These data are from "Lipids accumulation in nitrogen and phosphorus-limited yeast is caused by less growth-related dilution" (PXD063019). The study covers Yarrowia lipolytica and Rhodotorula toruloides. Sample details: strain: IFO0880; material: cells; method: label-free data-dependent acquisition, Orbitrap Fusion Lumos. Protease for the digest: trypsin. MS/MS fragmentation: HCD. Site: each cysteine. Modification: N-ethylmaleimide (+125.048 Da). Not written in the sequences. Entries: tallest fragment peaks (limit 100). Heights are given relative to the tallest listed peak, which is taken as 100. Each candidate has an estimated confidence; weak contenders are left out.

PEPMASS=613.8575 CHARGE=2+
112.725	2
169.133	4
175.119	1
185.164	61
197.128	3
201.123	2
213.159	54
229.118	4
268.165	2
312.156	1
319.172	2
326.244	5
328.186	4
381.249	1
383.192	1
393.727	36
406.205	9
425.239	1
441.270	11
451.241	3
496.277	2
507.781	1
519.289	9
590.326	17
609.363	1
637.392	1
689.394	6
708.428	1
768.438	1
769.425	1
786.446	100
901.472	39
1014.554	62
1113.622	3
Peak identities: y1 +R at 175.119, y3 +SG at 319.172, y4 +S at 406.205, y5 +L at 519.289, y6 +A at 590.326, y7 +V at 689.394, y8 +P at 786.446, y8²⁺ at 393.727, y9 +D at 901.472, y9²⁺ at 451.241, y10 +L at 1014.554, y10²⁺ at 507.781, y11 +V at 1113.622, b2 +LV at 213.159, b3 +L at 326.244, b4 +D at 441.270, b6 +PV at 637.392, b7 +A at 708.428, y8-H2O at 768.438, y8-NH3 at 769.425, a2 at 185.164, internal PV-CO at 169.133, internal PV at 197.128, internal LS at 201.123, internal LD at 229.118, internal PVA at 268.165, internal DPV at 312.156, internal VLD at 328.186, internal PVAL at 381.249, internal DPVA at 383.192, internal VLDP at 425.239
What it could be:
#1 LVLDPVALSSGR (0.99)
Theoretical neutral mass: 1225.7030 Da
Share of listed intensity explained: 99%
Bonds covered: 10 of 11
Protein: Ribosomal protein S9/S16-domain containing protein (FGENESH: predicted gene_3.396, A0A0K3C8M3)
Residues: 178-189
Organism: Rhodotorula toruloides
Observed mass: 1225.700 Da
Residues whose order the peaks leave open: S10-G11